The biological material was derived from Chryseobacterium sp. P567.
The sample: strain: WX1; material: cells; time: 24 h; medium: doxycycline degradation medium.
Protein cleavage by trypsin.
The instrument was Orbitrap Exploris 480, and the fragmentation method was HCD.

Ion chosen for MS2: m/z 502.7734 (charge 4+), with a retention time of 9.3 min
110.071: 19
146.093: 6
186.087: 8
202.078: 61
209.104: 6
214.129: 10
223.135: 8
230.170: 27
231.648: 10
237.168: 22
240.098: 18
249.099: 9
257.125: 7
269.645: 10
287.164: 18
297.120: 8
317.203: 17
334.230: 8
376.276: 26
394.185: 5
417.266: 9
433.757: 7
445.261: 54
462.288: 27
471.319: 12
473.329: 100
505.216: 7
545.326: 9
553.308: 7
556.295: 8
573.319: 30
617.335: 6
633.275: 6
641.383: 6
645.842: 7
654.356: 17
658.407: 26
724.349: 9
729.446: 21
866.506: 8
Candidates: {"(tmt)-SQQQGQQQHAGQPK(tmt)": "confident, 99%"}
Modified residues: a TMT 6/10/11-plex tag on the N-terminus and a TMT 6/10/11-plex tag on K14
Calculated mass: 2007.0652 Da
Precursor mass error: -0.3 ppm
Matched intensity: 66%
Observed mass: 2007.064 Da
Cleavage: one end was not made by the enzyme
Order not shown by the fragments: G5-Q8, G11-Q12
Peak assignments: {"376.28": "y1", "473.33": "y2", "237.17": "y2^2+", "658.41": "y4", "729.45": "y5", "866.51": "y6", "433.76": "y6^2+", "654.36": "y10^2+", "317.20": "b1", "445.26": "b2", "573.32": "b3", "641.38": "y4-NH3", "617.34": "y9-NH3^2+", "645.84": "y10-NH3^2+", "556.30": "b3-NH3", "417.27": "a2", "545.33": "a3", "186.09": "internal-QG", "209.10": "internal-HA", "257.13": "internal-QQ", "394.19": "internal-QQH", "110.07": "Imm-H", "230.17": "intact tag"}